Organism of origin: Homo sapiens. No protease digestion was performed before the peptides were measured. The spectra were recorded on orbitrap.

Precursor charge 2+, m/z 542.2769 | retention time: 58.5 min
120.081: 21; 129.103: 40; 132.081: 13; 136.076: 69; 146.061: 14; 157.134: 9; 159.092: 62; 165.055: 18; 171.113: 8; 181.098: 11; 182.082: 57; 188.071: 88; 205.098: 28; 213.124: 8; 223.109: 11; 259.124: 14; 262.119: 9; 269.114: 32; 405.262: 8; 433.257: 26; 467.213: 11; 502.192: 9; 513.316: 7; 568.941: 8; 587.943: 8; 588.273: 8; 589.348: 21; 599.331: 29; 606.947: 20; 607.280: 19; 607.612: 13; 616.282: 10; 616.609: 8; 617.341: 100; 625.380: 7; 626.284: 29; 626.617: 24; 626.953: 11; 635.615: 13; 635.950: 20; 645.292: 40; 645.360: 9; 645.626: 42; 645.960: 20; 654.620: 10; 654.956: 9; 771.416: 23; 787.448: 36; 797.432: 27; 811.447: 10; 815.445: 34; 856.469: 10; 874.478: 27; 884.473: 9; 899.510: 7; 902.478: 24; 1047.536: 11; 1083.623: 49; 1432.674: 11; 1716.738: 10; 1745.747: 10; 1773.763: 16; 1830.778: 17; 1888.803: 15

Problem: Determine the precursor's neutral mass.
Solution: 1082.539 Da. Working: subtract the proton mass 1.00728 from the m/z, then multiply by 2.

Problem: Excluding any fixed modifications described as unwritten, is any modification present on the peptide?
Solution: No modifications to list.

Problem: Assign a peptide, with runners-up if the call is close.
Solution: RLYPSPTSY [near certain]

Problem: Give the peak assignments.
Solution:
* 617.341 = b5
* 136.076 = Imm-Y
* 182.082 = y1
* 787.448 = a7
* 815.445 = b7
* 269.114 = y2
* 599.331 = b5-H2O
* 874.478 = a8
* 797.432 = b7-H2O
* 433.257 = b3
* 902.478 = b8
* 589.348 = a5
* 467.213 = y4
* 884.473 = b8-H2O
* 405.262 = a3